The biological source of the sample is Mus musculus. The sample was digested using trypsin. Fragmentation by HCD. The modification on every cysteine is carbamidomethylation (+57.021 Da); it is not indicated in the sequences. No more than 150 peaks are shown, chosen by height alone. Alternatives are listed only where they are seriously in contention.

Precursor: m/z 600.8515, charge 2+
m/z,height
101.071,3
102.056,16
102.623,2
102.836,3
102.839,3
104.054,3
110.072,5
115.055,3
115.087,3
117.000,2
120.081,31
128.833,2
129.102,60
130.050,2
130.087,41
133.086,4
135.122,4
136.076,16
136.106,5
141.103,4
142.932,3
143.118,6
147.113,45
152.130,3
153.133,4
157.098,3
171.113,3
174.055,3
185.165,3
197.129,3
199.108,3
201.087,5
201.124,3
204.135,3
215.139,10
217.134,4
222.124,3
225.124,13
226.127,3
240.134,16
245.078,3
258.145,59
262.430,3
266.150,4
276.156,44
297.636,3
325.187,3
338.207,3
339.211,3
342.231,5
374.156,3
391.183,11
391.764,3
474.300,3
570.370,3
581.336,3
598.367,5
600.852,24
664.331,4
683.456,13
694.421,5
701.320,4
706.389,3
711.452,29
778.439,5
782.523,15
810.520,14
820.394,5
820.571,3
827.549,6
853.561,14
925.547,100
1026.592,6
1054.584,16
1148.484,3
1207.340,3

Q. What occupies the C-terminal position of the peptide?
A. K (lysine).

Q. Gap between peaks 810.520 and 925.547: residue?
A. A residue mass of 115.027, that of aspartate (D), matches the observed gap of 115.027.

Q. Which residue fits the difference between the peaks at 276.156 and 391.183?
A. With a residue mass of 115.027, aspartate (D) matches the gap of 115.027.

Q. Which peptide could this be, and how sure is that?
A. LGIRSALVDEK
Conf.: 99%

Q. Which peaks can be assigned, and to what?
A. {"147.113": "y1", "276.156": "y2", "391.183": "y3", "171.113": "b2", "598.367": "b6", "711.452": "b7", "810.520": "b8", "925.547": "b9", "1054.584": "b10", "129.102": "y1-H2O", "130.087": "y1-NH3", "258.145": "y2-H2O", "374.156": "y3-NH3", "581.336": "b6-NH3", "694.421": "b7-NH3", "143.118": "a2", "570.370": "a6", "683.456": "a7", "782.523": "a8", "1026.592": "a10", "600.852": "prec++", "245.078": "int. DE", "102.056": "immonium E"}